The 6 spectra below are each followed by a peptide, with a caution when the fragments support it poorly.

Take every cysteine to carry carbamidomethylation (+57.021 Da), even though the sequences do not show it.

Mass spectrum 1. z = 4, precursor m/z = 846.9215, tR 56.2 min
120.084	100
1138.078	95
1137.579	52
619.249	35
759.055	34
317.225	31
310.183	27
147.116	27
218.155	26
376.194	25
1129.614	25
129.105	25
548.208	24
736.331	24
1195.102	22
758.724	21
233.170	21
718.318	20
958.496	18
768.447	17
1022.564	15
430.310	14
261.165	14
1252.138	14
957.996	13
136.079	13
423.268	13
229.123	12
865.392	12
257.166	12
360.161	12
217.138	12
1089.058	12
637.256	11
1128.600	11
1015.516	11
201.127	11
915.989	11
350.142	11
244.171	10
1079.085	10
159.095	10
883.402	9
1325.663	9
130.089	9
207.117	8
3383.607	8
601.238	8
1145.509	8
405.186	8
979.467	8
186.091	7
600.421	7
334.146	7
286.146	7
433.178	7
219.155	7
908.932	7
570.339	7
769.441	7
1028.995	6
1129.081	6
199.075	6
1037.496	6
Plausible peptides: {"ESSFDAVFLDPFDN(+0.98)CGLIVAKYFSLPSVVF": "low"}
Annotated peaks:
120.084	100 "imm. F"
1138.078	95 "y(20)(2+) 13C"
1137.579	52 "y(20)(2+)"
619.249	35 "?"
759.055	34 "?"
317.225	31 "?"
310.183	27 "?"
147.116	27 "?"
218.155	26 "?"
376.194	25 "?"
1129.614	25 "?"
129.105	25 "?"
548.208	24 "b(5)-H2O"
736.331	24 "?"
1195.102	22 "y(21)(2+)"
758.724	21 "?"
233.170	21 "?"
718.318	20 "b(7)-H2O"
958.496	18 "y(17)(2+) 13C"
768.447	17 "?"
1022.564	15 "?"
430.310	14 "?"
261.165	14 "?"
1252.138	14 "?"
957.996	13 "y(17)(2+)"
136.079	13 "imm. Y"
423.268	13 "?"
229.123	12 "?"
865.392	12 "?"
257.166	12 "?"
360.161	12 "?"
217.138	12 "?"
1089.058	12 "y(19)(2+)"
637.256	11 "b(6)"
1128.600	11 "?"
1015.516	11 "y(18)(2+)"
201.127	11 "?"
915.989	11 "?"
350.142	11 "?"
244.171	10 "?"
1079.085	10 "?"
159.095	10 "?"
883.402	9 "?"
1325.663	9 "?"
130.089	9 "?"
207.117	8 "?"
3383.607	8 "?"
601.238	8 "?"
1145.509	8 "?"
405.186	8 "?"
979.467	8 "?"
186.091	7 "?"
600.421	7 "?"
334.146	7 "?"
286.146	7 "?"
433.178	7 "b(4)-H2O"
219.155	7 "?"
908.932	7 "?"
570.339	7 "?"
769.441	7 "?"
1028.995	6 "?"
1129.081	6 "y(20)-NH3(2+)"
199.075	6 "b(2)-H2O"
1037.496	6 "?"

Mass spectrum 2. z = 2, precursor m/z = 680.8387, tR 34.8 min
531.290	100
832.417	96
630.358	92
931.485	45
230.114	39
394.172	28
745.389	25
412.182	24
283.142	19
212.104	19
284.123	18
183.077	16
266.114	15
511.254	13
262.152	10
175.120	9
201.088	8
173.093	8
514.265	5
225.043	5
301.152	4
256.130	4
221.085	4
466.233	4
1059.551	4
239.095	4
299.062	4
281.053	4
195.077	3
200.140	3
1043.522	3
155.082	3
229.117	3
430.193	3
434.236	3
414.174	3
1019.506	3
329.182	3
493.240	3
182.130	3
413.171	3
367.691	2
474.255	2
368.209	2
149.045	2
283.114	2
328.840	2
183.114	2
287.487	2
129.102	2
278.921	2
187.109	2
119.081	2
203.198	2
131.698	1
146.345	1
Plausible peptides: {"Q(+0.98)ATQVSDVPATSR": "medium", "QATQ(+0.98)VSDVPATSR": "very low"}
Annotated peaks for the leading candidate:
531.290	100 "y(5)"
832.417	96 "y(8)"
630.358	92 "y(6)"
931.485	45 "y(9)"
230.114	39 "int(TQ)"
394.172	28 "?"
745.389	25 "y(7)"
412.182	24 "b(4)-H2O"
283.142	19 "int(ATQ-H2O)"
212.104	19 "int(TQ-H2O)"
284.123	18 "b(3)-H2O"
183.077	16 "b(2)-H2O"
266.114	15 "?"
511.254	13 "b(5)-H2O"
262.152	10 "y(2)"
175.120	9 "y(1)"
201.088	8 "b(2)"
173.093	8 "a(2)"
514.265	5 "y(5)-NH3"
225.043	5 "?"
301.152	4 "int(ATQ)"
256.130	4 "?"
221.085	4 "?"
466.233	4 "?"
1059.551	4 "y(10)"
239.095	4 "?"
299.062	4 "?"
281.053	4 "?"
195.077	3 "?"
200.140	3 "?"
1043.522	3 "?"
155.082	3 "?"
229.117	3 "?"
430.193	3 "b(4)"
434.236	3 "y(4)"
414.174	3 "?"
1019.506	3 "?"
329.182	3 "int(TQV)"
493.240	3 "?"
182.130	3 "?"
413.171	3 "b(4)-NH3"
367.691	2 "?"
474.255	2 "?"
368.209	2 "?"
149.045	2 "?"
283.114	2 "?"
328.840	2 "?"
183.114	2 "?"
287.487	2 "?"
129.102	2 "?"
278.921	2 "?"
187.109	2 "int(VS)"
119.081	2 "?"
203.198	2 "?"
131.698	1 "?"
146.345	1 "?"

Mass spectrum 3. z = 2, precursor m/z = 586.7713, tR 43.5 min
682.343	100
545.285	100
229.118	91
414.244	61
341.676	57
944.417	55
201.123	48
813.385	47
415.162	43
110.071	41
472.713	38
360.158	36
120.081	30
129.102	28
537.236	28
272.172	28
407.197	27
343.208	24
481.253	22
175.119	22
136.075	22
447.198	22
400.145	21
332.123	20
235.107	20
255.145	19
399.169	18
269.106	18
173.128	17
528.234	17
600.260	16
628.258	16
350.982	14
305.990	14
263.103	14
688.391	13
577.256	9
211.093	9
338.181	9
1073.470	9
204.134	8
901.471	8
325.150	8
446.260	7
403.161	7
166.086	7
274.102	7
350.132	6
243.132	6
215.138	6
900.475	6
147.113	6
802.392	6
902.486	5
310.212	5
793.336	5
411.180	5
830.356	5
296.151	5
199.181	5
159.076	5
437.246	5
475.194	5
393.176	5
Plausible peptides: {"VEMMHMAAPR": "high"}
Annotated peaks:
682.343	100 "y(6)"
545.285	100 "y(5)"
229.118	91 "b(2)"
414.244	61 "y(4)"
341.676	57 "y(6)(2+)"
944.417	55 "y(8)"
201.123	48 "a(2)"
813.385	47 "y(7)"
415.162	43 "?"
110.071	41 "imm. H"
472.713	38 "y(8)(2+)"
360.158	36 "b(3)"
120.081	30 "?"
129.102	28 "?"
537.236	28 "y(9)(2+)"
272.172	28 "y(2)"
407.197	27 "y(7)(2+)"
343.208	24 "y(3)"
481.253	22 "?"
175.119	22 "y(1)"
136.075	22 "?"
447.198	22 "?"
400.145	21 "int(MMH)"
332.123	20 "?"
235.107	20 "?"
255.145	19 "y(2)-NH3"
399.169	18 "?"
269.106	18 "int(MH)"
173.128	17 "?"
528.234	17 "y(9)-H2O(2+)"
600.260	16 "a(5)"
628.258	16 "b(5)"
350.982	14 "?"
305.990	14 "?"
263.103	14 "?"
688.391	13 "?"
577.256	9 "?"
211.093	9 "?"
338.181	9 "?"
1073.470	9 "y(9)"
204.134	8 "?"
901.471	8 "?"
325.150	8 "?"
446.260	7 "?"
403.161	7 "?"
166.086	7 "?"
274.102	7 "?"
350.132	6 "?"
243.132	6 "?"
215.138	6 "?"
900.475	6 "?"
147.113	6 "?"
802.392	6 "?"
902.486	5 "?"
310.212	5 "?"
793.336	5 "?"
411.180	5 "int(HMAA)"
830.356	5 "?"
296.151	5 "?"
199.181	5 "?"
159.076	5 "?"
437.246	5 "?"
475.194	5 "?"
393.176	5 "?"

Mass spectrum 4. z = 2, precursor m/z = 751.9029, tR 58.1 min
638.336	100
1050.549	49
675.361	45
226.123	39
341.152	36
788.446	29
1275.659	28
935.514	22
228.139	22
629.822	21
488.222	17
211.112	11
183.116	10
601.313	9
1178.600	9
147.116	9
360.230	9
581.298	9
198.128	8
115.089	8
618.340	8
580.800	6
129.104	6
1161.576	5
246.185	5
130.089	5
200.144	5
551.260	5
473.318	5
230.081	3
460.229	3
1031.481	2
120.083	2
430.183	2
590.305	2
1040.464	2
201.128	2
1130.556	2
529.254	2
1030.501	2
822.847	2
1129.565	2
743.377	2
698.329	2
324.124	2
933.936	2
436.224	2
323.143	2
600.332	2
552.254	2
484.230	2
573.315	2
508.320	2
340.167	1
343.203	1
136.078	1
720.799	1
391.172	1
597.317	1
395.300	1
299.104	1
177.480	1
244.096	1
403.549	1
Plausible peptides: {"RAPQN(+0.98)FWTAVRR": "low", "RAPQ(+0.98)NFWTAVRR": "very low"}
Annotated peaks for the leading candidate:
638.336	100 "y(10)(2+)"
1050.549	49 "y(8)"
675.361	45 "?"
226.123	39 "?"
341.152	36 "?"
788.446	29 "y(6)"
1275.659	28 "y(10)"
935.514	22 "y(7)"
228.139	22 "?"
629.822	21 "y(10)-NH3(2+)"
488.222	17 "?"
211.112	11 "?"
183.116	10 "?"
601.313	9 "?"
1178.600	9 "y(9)"
147.116	9 "?"
360.230	9 "?"
581.298	9 "y(9)-NH3(2+)"
198.128	8 "?"
115.089	8 "?"
618.340	8 "?"
580.800	6 "y(9)-H2O(2+)"
129.104	6 "?"
1161.576	5 "y(9)-NH3"
246.185	5 "?"
130.089	5 "?"
200.144	5 "?"
551.260	5 "b(5)-NH3"
473.318	5 "?"
230.081	3 "?"
460.229	3 "?"
1031.481	2 "?"
120.083	2 "imm. F"
430.183	2 "?"
590.305	2 "?"
1040.464	2 "?"
201.128	2 "?"
1130.556	2 "?"
529.254	2 "?"
1030.501	2 "?"
822.847	2 "?"
1129.565	2 "?"
743.377	2 "p-NH3(2+)"
698.329	2 "b(6)-NH3"
324.124	2 "?"
933.936	2 "?"
436.224	2 "b(4)-NH3"
323.143	2 "?"
600.332	2 "?"
552.254	2 "?"
484.230	2 "?"
573.315	2 "?"
508.320	2 "?"
340.167	1 "?"
343.203	1 "?"
136.078	1 "?"
720.799	1 "?"
391.172	1 "?"
597.317	1 "?"
395.300	1 "?"
299.104	1 "?"
177.480	1 "?"
244.096	1 "?"
403.549	1 "?"

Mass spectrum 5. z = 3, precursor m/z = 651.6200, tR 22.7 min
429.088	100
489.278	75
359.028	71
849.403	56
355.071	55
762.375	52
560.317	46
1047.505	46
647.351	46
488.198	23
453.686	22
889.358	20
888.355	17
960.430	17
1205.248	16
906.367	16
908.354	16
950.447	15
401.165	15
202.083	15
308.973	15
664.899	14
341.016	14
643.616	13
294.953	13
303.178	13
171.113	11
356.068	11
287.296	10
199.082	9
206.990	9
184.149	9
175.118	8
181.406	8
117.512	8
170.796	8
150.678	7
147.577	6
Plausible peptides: {"PM(+15.99)GTASGSNSPTSDSASVQR": "fairly high"}
Annotated peaks:
429.088	100 "?"
489.278	75 "y(4)"
359.028	71 "?"
849.403	56 "y(8)"
355.071	55 "?"
762.375	52 "y(7)"
560.317	46 "y(5)"
1047.505	46 "y(10)"
647.351	46 "y(6)"
488.198	23 "int(PTSDS)"
453.686	22 "?"
889.358	20 "?"
888.355	17 "b(10)-H2O"
960.430	17 "?"
1205.248	16 "?"
906.367	16 "b(10)"
908.354	16 "?"
950.447	15 "y(9)"
401.165	15 "int(PTSD)"
202.083	15 "int(SN)"
308.973	15 "?"
664.899	14 "?"
341.016	14 "?"
643.616	13 "?"
294.953	13 "?"
303.178	13 "y(2)"
171.113	11 "?"
356.068	11 "?"
287.296	10 "?"
199.082	9 "?"
206.990	9 "?"
184.149	9 "?"
175.118	8 "y(1)"
181.406	8 "?"
117.512	8 "?"
170.796	8 "?"
150.678	7 "?"
147.577	6 "?"

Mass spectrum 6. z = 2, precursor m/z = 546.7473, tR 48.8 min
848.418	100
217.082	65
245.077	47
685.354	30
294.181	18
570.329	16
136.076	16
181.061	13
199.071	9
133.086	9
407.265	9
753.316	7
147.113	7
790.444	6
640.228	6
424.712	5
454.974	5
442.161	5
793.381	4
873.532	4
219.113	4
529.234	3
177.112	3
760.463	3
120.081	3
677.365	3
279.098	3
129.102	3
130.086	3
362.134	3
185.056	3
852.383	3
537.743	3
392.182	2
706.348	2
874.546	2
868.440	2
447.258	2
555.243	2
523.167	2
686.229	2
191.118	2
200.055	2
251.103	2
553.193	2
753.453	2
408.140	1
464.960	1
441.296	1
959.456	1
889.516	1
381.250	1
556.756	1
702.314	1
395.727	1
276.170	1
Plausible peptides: {"DEYDYLFK": "high"}
Annotated peaks:
848.418	100 "y(6)"
217.082	65 "a(2)"
245.077	47 "b(2)"
685.354	30 "y(5)"
294.181	18 "y(2)"
570.329	16 "y(4)"
136.076	16 "imm. Y"
181.061	13 "?"
199.071	9 "?"
133.086	9 "?"
407.265	9 "y(3)"
753.316	7 "?"
147.113	7 "y(1)"
790.444	6 "?"
640.228	6 "?"
424.712	5 "y(6)(2+)"
454.974	5 "?"
442.161	5 "int(YDY)"
793.381	4 "?"
873.532	4 "?"
219.113	4 "?"
529.234	3 "?"
177.112	3 "?"
760.463	3 "?"
120.081	3 "imm. F"
677.365	3 "?"
279.098	3 "int(YD)"
129.102	3 "y(1)-H2O"
130.086	3 "y(1)-NH3"
362.134	3 "?"
185.056	3 "?"
852.383	3 "?"
537.743	3 "p-H2O(2+)"
392.182	2 "int(DYL)"
706.348	2 "?"
874.546	2 "?"
868.440	2 "?"
447.258	2 "?"
555.243	2 "int(YDYL)"
523.167	2 "b(4)"
686.229	2 "b(5)"
191.118	2 "?"
200.055	2 "?"
251.103	2 "int(YD-CO)"
553.193	2 "?"
753.453	2 "?"
408.140	1 "b(3)"
464.960	1 "?"
441.296	1 "?"
959.456	1 "y(7)-H2O"
889.516	1 "?"
381.250	1 "?"
556.756	1 "?"
702.314	1 "?"
395.727	1 "?"
276.170	1 "y(2)-H2O"

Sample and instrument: The material is from Homo sapiens. The peptide ions were fragmented by HCD.